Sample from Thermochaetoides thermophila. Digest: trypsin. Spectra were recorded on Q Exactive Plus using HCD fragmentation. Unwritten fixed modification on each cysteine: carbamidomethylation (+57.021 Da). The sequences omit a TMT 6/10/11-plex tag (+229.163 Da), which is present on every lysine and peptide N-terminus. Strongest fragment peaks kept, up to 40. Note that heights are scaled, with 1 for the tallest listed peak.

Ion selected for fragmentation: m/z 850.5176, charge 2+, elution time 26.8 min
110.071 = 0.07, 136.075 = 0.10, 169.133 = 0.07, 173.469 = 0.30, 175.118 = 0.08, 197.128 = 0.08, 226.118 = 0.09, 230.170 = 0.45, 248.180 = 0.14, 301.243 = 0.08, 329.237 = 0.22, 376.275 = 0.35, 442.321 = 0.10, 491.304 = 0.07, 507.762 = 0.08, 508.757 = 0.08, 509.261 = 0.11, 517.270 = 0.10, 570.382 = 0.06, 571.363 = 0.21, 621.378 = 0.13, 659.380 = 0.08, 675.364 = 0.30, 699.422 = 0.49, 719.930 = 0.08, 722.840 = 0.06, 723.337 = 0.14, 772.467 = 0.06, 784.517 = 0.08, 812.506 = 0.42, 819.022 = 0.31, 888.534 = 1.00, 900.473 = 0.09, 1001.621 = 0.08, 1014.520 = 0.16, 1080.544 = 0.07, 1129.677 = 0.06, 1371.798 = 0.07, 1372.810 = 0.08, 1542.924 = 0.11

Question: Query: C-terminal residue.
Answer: K = lysine.

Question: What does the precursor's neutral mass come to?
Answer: Multiplying (m/z − 1.00728) by 2 gives a neutral mass of 1699.021 Da.

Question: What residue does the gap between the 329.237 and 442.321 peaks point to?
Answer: The gap comes to 113.084. The residue that fits is leucine or isoleucine (L/I), residue mass 113.084.

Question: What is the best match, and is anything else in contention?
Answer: VLEQIPGISSAK
ID confidence: secure

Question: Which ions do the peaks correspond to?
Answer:
whole tag: 230.170
a1: 301.243
b1: 329.237
y1: 376.275
b2: 442.321
b3: 571.363
y4: 621.378
b4: 699.422
b5: 812.506
y7: 888.534
y8: 1001.621
y9: 1129.677
y11: 1371.798
y11+i: 1372.810

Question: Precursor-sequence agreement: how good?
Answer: Calc. m/z 850.5216, error -4.7 ppm.

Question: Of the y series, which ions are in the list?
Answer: y1, y4, y7, y8, y9 and y11.